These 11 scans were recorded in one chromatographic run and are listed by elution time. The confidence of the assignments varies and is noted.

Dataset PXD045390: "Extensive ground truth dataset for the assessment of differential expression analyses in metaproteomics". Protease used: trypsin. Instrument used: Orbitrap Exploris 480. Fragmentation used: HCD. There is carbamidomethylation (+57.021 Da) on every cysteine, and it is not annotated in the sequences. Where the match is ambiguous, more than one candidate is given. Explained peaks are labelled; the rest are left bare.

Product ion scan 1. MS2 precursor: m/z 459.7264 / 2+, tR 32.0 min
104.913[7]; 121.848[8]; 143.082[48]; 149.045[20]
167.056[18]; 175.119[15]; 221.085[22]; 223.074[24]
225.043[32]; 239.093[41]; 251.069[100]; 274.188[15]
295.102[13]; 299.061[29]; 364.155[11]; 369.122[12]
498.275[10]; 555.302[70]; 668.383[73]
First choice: no reliable match

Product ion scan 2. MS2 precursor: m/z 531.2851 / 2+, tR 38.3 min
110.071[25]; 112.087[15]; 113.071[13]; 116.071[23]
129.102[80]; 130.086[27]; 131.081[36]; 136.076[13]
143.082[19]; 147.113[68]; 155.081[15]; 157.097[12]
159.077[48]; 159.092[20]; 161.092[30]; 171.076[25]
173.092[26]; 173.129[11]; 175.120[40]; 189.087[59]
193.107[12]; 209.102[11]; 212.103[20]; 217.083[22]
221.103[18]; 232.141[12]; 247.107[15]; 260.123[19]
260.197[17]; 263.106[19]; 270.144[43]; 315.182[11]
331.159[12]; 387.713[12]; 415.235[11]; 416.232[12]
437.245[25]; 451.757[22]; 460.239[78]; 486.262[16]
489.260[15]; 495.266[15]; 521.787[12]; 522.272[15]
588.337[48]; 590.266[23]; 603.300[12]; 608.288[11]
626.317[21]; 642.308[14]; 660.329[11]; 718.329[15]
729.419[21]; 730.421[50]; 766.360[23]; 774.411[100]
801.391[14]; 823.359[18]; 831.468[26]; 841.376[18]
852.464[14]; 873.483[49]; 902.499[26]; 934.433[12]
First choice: unidentified

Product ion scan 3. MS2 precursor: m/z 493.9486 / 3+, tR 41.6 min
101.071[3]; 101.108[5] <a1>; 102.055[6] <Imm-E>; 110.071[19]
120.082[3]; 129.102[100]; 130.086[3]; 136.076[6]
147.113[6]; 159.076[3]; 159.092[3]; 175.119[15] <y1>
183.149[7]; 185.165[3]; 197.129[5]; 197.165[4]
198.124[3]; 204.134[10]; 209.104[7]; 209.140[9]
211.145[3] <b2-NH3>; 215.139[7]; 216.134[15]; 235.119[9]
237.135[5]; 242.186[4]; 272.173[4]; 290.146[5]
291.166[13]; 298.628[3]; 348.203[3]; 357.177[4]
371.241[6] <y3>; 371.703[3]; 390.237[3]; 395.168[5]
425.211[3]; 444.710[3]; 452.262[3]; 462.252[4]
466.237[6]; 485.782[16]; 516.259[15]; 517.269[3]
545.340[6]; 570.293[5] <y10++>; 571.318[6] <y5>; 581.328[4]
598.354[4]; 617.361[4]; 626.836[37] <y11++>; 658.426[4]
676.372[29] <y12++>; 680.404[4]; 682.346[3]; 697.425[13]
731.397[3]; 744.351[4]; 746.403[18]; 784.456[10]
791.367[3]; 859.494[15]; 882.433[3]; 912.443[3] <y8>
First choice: KVLARPEDAEPVR
Reliability: very likely, 95%
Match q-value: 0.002
Residues whose order the peaks leave open: A4-R5, P6-D8, A9-E10, P11-V12
Further peaks fit a co-eluting peptide: KLENLVSKG (2+), giving y2 204.134, b2 242.186, y3 291.166, y4 390.237, b5 598.354, y6 617.361, b6 697.425, y7 746.403, b7 784.456, y8 859.494

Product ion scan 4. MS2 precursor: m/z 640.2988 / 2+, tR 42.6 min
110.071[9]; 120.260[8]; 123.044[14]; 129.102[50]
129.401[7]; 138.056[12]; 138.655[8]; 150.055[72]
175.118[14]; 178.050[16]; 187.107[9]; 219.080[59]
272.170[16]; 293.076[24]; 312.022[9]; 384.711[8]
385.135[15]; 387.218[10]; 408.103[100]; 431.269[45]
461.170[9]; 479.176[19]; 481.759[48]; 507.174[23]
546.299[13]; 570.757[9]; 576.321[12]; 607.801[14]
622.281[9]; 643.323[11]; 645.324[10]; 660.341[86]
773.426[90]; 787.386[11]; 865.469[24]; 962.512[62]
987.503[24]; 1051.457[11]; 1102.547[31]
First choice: unassigned

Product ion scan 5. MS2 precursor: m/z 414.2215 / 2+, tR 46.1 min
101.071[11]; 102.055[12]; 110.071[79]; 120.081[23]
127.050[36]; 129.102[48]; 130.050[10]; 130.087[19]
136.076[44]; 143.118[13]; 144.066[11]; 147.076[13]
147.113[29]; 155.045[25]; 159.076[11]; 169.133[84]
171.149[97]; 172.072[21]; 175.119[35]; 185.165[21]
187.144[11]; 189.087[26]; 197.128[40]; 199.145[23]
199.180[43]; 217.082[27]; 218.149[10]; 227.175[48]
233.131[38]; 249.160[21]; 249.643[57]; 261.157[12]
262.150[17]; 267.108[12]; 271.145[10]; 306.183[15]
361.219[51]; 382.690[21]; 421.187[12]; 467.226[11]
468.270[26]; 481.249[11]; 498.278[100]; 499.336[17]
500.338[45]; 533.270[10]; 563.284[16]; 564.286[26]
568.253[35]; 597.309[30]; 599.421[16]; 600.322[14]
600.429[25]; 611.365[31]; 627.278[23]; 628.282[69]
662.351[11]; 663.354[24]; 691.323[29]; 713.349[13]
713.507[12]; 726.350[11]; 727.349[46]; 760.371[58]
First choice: no reliable match

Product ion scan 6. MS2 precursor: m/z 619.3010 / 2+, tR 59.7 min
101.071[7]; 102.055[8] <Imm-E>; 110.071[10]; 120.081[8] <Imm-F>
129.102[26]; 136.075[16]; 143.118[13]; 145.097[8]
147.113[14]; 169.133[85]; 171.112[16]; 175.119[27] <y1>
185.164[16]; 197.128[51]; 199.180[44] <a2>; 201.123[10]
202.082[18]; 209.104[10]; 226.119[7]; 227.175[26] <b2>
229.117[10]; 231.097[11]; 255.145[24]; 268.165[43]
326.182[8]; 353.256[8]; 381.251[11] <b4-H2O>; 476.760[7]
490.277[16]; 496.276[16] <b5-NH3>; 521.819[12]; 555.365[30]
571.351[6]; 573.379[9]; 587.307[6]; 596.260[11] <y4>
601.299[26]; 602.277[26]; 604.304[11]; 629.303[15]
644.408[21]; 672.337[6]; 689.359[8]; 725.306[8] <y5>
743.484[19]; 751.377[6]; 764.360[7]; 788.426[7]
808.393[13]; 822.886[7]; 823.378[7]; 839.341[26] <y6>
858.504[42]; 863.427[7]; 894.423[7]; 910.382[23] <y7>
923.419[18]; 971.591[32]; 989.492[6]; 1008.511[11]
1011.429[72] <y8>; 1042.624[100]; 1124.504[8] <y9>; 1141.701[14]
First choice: ILTANENFCR
Reliability: toss-up, 50%
Next best: IITANENFCR - toss-up, 50%

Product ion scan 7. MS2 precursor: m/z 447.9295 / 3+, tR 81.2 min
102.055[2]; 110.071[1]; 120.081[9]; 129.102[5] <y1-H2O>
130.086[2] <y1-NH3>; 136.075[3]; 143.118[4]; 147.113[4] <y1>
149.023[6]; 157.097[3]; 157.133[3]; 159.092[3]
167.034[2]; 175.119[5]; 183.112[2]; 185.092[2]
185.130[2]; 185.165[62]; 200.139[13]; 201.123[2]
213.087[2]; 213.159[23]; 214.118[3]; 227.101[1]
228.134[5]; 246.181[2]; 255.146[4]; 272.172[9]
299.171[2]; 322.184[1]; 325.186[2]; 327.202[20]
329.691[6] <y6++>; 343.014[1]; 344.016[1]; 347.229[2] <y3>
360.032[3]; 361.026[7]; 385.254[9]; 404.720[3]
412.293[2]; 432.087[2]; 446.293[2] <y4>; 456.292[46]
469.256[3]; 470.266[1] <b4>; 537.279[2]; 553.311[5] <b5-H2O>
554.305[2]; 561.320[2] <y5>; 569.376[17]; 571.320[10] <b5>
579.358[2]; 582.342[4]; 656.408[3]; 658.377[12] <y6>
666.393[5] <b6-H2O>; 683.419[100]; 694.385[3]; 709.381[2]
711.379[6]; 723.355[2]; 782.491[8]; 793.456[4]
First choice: DRVVTIPDVSIK
Reliability: very likely, 90%
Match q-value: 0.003
Residues whose order the peaks leave open: D1-V4, S10-I11
Further peaks fit a co-eluting peptide: LVNIALPR (2+), giving y1 175.119, b2 213.159, y2 272.172, b3 327.202, y3 385.254, y4 456.292, y5 569.376, y6 683.419, y7 782.491

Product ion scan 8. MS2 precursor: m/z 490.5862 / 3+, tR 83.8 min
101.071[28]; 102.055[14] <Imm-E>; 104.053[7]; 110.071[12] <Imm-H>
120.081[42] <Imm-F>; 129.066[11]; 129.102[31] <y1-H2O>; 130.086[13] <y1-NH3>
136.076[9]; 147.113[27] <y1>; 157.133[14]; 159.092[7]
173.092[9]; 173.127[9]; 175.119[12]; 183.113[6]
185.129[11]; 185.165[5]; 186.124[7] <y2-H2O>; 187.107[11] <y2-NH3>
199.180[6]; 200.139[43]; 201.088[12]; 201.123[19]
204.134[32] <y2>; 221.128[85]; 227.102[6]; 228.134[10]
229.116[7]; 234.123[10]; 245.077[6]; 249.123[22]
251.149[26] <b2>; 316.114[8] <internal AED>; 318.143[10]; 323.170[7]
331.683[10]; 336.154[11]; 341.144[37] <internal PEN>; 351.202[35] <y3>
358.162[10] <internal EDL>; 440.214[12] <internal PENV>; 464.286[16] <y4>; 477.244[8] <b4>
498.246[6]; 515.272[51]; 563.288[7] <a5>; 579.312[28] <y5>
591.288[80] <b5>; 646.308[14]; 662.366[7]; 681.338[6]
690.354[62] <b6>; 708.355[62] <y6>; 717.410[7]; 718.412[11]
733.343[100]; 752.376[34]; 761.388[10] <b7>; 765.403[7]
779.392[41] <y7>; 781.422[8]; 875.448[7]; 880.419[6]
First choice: LHPENVAEDLFGK picked at isotope +1
Reliability: very likely, 90%
Residues whose order the peaks leave open: L1-H2, P3-E4
Further peaks fit a co-eluting peptide: TFSMPGWR (2+), giving y1 175.119, b2 249.123, b3 336.154, y4 515.272, y5 646.308, y6 733.343

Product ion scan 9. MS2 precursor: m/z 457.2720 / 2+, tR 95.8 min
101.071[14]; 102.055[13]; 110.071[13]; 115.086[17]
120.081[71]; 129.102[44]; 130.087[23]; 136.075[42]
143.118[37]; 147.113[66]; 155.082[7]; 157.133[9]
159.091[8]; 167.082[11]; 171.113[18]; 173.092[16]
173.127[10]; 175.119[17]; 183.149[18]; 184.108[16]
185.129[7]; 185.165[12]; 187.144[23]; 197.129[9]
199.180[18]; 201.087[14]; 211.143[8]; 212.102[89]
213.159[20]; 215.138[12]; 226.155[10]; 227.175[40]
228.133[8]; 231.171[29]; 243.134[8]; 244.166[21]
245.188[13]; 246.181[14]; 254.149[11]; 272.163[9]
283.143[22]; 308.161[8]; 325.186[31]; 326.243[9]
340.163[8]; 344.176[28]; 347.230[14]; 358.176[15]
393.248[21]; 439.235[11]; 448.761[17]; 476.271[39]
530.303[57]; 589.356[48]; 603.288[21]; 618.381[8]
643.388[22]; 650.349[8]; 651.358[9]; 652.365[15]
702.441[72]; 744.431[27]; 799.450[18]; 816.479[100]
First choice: none found

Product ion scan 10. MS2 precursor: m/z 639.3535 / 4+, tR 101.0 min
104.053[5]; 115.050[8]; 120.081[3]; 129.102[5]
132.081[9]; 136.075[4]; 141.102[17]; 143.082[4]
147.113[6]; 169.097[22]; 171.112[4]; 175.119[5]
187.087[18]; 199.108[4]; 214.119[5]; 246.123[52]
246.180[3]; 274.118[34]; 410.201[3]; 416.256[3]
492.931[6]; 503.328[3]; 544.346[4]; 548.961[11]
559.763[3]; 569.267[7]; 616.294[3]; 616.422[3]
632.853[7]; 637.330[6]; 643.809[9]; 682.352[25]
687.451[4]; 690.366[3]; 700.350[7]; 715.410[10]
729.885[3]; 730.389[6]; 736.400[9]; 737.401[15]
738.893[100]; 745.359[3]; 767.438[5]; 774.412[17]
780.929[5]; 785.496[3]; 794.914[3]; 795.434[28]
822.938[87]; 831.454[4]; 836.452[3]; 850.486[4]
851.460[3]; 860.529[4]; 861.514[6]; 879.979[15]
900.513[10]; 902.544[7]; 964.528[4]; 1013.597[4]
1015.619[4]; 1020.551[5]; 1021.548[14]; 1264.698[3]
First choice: no confident match

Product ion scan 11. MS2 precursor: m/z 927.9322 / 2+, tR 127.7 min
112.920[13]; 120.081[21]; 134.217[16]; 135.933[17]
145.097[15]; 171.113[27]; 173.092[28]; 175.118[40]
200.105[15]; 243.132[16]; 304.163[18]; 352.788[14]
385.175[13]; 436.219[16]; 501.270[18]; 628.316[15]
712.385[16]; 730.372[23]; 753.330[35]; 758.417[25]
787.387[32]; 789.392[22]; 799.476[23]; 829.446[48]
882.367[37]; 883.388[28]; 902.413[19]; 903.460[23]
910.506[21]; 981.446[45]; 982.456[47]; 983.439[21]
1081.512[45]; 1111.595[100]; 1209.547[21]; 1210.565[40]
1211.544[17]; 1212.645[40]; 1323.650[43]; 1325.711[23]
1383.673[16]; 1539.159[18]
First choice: no reliable match